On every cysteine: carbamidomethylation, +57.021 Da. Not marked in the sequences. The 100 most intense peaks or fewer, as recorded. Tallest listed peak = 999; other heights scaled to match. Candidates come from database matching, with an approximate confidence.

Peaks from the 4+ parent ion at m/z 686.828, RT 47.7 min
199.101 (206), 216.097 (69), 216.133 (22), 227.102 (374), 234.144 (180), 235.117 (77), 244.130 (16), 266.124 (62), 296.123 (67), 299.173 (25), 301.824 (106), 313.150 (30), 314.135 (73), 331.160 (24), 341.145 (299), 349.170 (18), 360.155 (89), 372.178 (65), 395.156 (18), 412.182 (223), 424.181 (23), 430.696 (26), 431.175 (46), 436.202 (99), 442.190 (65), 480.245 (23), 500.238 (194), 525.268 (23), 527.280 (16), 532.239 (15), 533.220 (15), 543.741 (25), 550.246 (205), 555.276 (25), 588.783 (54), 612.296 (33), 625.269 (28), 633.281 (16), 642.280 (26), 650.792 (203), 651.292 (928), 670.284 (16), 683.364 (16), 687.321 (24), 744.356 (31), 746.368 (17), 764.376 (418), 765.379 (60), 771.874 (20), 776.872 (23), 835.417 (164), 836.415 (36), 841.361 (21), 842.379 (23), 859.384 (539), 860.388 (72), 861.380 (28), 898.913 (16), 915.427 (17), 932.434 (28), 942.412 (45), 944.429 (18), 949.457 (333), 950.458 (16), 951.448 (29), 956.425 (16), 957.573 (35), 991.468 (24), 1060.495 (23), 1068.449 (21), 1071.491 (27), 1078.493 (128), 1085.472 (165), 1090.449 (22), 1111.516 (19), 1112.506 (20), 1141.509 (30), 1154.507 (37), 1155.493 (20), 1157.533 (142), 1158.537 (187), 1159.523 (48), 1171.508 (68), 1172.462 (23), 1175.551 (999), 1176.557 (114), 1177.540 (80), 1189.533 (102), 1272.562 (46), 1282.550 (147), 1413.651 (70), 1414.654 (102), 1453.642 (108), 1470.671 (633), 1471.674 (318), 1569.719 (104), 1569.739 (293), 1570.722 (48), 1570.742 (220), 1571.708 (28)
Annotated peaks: [(234.144, "y2"), (349.170, "y3"), (436.202, "y4"), (550.246, "y5"), (651.292, "y6"), (764.376, "y7"), (835.417, "y8"), (949.457, "y9"), (1078.493, "y10"), (1175.551, "y11"), (235.117, "b2"), (372.178, "b3"), (500.238, "b4"), (744.356, "b6"), (859.384, "b7"), (956.425, "b8"), (1085.472, "b9"), (650.792, "b11^2"), (1413.651, "b12"), (1470.671, "b13"), (1569.739, "b14"), (216.133, "y2-18"), (331.160, "y3-18"), (532.239, "y5-18"), (533.220, "y5-17"), (633.281, "y6-18"), (746.368, "y7-18"), (932.434, "y9-17"), (1060.495, "y10-18"), (1157.533, "y11-18"), (1158.537, "y11-17"), (841.361, "b7-18"), (1068.449, "b9-17"), (1154.507, "b10-18"), (1155.493, "b10-17"), (1282.550, "b11-18"), (642.280, "b11-17^2"), (1453.642, "b13-17"), (915.427, "prec^3"), (216.097, "int SQ"), (227.102, "int PE"), (266.124, "int HQ"), (296.123, "int PES-18"), (299.173, "int QLG"), (314.135, "int PES"), (341.145, "int PEN"), (360.155, "int PFD"), (412.182, "int PENA"), (442.190, "int PESQ"), (525.268, "int PENAL"), (555.276, "int PESQL"), (612.296, "int PESQLG"), (765.379, "y7 isotope"), (836.415, "y8 isotope"), (860.388, "b7 isotope"), (950.458, "y9 isotope"), (1176.557, "y11 isotope"), (1414.654, "b12 isotope"), (1471.674, "b13 isotope"), (1570.742, "b14 isotope")]
Match: PHHQPFDPESQLGVPENALTNSDSK
Chance of being right: 95%
PTMs: none; Chemical formula: C118H178N34O42; Share of listed intensity explained: 85%; Bonds covered: 20 of 24; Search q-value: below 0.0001; Species: Sordaria macrospora; Residues the ladder does not order: P1-H2, P5-F6, S10-Q11, S24-K25

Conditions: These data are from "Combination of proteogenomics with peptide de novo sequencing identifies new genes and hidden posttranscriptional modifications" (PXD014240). Sample species: Sordaria macrospora. Conditions of this sample: strain: R19027 (wild type); genotype: wild type; genome: PRJNA391581; material: mycelium; time: 7 days; medium: BMM liquid medium; method: trypsin digestion, pH 8. The protease used was trypsin.